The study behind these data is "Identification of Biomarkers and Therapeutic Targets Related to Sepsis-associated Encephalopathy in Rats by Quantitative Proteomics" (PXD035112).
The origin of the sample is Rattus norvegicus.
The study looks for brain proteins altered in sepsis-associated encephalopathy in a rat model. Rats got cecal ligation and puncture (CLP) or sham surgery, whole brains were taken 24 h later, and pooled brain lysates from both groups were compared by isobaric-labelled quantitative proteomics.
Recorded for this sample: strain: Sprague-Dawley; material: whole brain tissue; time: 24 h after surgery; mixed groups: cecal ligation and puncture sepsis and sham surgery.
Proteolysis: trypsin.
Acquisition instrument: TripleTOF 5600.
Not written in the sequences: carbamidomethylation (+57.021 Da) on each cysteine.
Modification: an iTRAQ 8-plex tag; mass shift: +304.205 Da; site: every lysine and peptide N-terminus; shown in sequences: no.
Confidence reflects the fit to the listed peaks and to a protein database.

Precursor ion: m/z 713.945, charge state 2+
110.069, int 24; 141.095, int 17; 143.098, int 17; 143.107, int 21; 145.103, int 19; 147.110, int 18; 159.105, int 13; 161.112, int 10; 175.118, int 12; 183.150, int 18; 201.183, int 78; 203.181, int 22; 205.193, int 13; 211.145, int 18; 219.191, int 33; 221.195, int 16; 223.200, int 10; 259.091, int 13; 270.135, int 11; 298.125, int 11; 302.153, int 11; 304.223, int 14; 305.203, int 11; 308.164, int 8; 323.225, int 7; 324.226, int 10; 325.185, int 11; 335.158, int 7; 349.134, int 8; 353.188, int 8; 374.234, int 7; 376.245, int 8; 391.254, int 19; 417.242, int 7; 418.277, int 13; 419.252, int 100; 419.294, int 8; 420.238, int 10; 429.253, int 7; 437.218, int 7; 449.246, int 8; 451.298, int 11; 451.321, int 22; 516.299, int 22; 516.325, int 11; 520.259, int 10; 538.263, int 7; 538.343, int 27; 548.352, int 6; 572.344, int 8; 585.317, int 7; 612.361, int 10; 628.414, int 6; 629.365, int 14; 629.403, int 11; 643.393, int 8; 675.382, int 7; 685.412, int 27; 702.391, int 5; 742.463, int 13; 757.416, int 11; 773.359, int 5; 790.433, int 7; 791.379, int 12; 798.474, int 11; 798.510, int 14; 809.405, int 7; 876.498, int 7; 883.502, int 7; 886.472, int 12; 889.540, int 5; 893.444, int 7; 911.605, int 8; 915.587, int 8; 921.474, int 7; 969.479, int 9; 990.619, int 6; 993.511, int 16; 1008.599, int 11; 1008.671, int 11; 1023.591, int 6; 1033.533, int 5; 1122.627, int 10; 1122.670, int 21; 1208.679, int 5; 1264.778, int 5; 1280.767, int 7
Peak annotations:
324.226,int PII
391.254,a1
419.252,b1
451.321,y1
516.299,b2
538.343,y2
612.361,b3-NH3
629.403,b3
685.412,y3
742.463,b4
798.510,y4
889.540,b5
990.619,y6-H2O
Putative peptide: NPIIFSK (confident)
Mods: only the fixed ones; Chemical formula: C53[13C]14H111N15[15N]2O16; Bonds covered: 6 of 6; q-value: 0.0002; Protein: Oxaloacetate tautomerase Fahd2a, mitochondrial (Fahd2a, B2RYW9); Protein positions: 129-135; Neutral mass: 1425.875 Da; Residues whose order the peaks leave open: none